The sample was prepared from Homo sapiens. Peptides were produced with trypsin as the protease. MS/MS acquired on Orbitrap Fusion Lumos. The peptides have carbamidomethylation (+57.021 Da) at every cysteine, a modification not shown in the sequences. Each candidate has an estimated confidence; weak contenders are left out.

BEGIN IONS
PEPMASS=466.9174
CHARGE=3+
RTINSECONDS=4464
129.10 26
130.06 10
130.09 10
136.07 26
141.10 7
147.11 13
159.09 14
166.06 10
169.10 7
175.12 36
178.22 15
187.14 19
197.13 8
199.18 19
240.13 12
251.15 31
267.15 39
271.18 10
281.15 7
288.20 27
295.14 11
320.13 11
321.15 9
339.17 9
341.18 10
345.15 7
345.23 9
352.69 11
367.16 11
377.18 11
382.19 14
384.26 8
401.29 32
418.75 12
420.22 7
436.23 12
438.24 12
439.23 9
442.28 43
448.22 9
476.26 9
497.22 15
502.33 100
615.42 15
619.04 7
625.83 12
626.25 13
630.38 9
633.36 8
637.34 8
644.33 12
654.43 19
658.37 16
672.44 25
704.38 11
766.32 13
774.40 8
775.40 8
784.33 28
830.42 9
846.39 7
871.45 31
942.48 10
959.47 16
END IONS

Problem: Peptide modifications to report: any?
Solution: Modifications to report: none.

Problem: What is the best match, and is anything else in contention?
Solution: IHMDETGLTILR
Match confidence: 99%
Other candidates: none

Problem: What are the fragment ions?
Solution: 502.33 = y4; 175.12 = y1; 401.29 = y3; 251.15 = b2; 784.33 = b7; 288.20 = y2; 672.44 = y6; 654.43 = y6-18; 615.42 = y5; 497.22 = b4; 382.19 = b3; 766.32 = b7-18; 271.18 = y2-17; 384.26 = y3-17
Further peaks fit a co-eluting peptide: LSRPGFWDPIGR (3+), giving 345.23 = y3; 442.28 = y4; 658.37 = b6; 959.47 = b8